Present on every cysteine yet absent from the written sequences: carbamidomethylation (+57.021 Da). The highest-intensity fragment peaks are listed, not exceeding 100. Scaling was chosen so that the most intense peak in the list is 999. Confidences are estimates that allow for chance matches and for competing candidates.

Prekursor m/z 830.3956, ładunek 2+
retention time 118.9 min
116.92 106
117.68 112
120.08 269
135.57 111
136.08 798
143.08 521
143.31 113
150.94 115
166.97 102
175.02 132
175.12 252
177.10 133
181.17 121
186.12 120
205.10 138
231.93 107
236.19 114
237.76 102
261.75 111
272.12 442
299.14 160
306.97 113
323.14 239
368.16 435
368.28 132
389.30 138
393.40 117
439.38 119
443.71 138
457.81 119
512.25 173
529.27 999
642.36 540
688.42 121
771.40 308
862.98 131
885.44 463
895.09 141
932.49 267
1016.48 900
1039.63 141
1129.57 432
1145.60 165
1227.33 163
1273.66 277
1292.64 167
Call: GFYYLMNELPQER
ID confidence: near certain
PTMs: none
Elemental formula: C76H110N18O22S
Calculated monoisotopic mass: 1658.7763 Da
Mass error: +0.2 ppm
Share of listed intensity explained: 54%
Cleavages seen: 9 of 12
Protein's organism: Sparus aurata
Precursor neutral mass: 1658.777 Da
Order not shown by the fragments: G1-F2, P10-E12
Peak annotations:
120.08 imm. F
136.08 imm. Y
175.12 y1
177.10 a2
205.10 b2
368.16 b3
512.25 y4-NH3
529.27 y4
642.36 y5
771.40 y6
885.44 y7
1016.48 y8
1129.57 y9
1292.64 y10
Probably co-isolated: AAELGANVDEVESLIK, charge 2, m/z 829.44; its peaks: b2 143.08, b3 272.12, y6 688.42, y8 932.49, y12 1273.66

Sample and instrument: The specimen is from Sparus aurata. Conditions of this sample: material: liver; trial: net handling; time: 45 days. Enzyme used for proteolysis: trypsin. What were the spectra measured on? Q Exactive.